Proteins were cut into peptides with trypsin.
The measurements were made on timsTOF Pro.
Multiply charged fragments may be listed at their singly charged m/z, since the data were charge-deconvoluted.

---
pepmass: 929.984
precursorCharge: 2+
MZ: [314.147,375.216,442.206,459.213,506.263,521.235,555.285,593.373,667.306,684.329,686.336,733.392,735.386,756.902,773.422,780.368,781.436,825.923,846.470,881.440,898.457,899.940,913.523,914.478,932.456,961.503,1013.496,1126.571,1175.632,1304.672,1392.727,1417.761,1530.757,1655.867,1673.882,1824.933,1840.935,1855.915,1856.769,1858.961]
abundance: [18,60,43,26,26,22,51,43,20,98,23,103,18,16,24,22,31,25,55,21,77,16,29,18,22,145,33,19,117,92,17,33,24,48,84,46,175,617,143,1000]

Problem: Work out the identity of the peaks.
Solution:
| m/z | ion |
|---|---|
| 314.147 | b3+ |
| 442.206 | b4+ |
| 506.263 | y4+ |
| 555.285 | b5+ |
| 667.306 | b6-NH3+ |
| 684.329 | b6+ |
| 733.392 | y6+ |
| 773.422 | y12++ |
| 846.470 | y7+ |
| 881.440 | b7-NH3+ |
| 898.457 | b7+ |
| 961.503 | y8+ |
| 1013.496 | b8+ |
| 1126.571 | b9+ |
| 1175.632 | y9+ |
| 1304.672 | y10+ |
| 1417.761 | y11+ |
| 1655.867 | y13-H2O+ |
| 1673.882 | y13+ |
| 1858.961 | precursor+ |

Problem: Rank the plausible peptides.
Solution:
1. ANQQLEK[hydroxyisobutyryl]DLNLMDIK [highly likely, 90%]

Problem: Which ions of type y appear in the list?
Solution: y4, y6, y7, y8, y9, y10, y11, y12 and y13.

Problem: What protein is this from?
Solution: Ras GTPase-activating-like protein IQGAP2 (Iqgap2, Q3UQ44), residues 817 to 831.

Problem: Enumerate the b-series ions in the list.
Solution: b3, b4, b5, b6, b7, b8 and b9.